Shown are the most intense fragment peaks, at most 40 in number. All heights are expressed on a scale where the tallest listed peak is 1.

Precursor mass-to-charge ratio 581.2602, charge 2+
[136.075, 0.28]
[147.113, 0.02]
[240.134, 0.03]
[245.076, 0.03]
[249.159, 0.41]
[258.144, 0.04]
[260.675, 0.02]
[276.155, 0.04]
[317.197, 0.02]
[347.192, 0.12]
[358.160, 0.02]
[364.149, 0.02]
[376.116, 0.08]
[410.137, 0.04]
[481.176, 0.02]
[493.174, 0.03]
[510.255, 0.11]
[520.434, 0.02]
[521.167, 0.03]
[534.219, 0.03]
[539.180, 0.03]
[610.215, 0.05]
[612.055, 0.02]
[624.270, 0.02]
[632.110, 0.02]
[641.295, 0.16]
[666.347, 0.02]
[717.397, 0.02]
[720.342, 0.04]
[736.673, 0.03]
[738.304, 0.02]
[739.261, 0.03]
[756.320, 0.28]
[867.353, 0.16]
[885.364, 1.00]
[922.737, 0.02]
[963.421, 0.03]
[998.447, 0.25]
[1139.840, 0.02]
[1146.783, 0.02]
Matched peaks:
147.113,y1 +K
276.155,y2 +E
347.192,y3 +A
510.255,y4 +Y
641.295,y5 +M
756.320,y6 +D
885.364,y7 +E
998.447,y8 +L
258.144,y2-H2O
624.270,y5-NH3
738.304,y6-H2O
867.353,y7-H2O
249.159,a2
245.076,internal-ED
358.160,internal-LED
364.149,internal-YAE
376.116,internal-EDM
410.137,internal-DMY
481.176,internal-DMYA
539.180,internal-EDMY
136.075,Imm-Y
Best hit: YLEDMYAEK
Conf.: 99%
Mods: none; Molecular formula: C52H76N10O18S; Monoisotopic mass: 1160.5060 Da; Share of listed intensity explained: 87%; Backbone bonds with an ion: 8 of 8; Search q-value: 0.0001; Source protein: Alanine dehydrogenase 1 (ald1, P63478); Observed mass: 1160.506 Da

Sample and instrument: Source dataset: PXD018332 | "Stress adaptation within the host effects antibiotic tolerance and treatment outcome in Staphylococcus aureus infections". The material is from Staphylococcus aureus. Sample conditions: extract: insoluble protein fraction, trypsin digest. Digested with trypsin. Measurements were performed with Q Exactive as the instrument.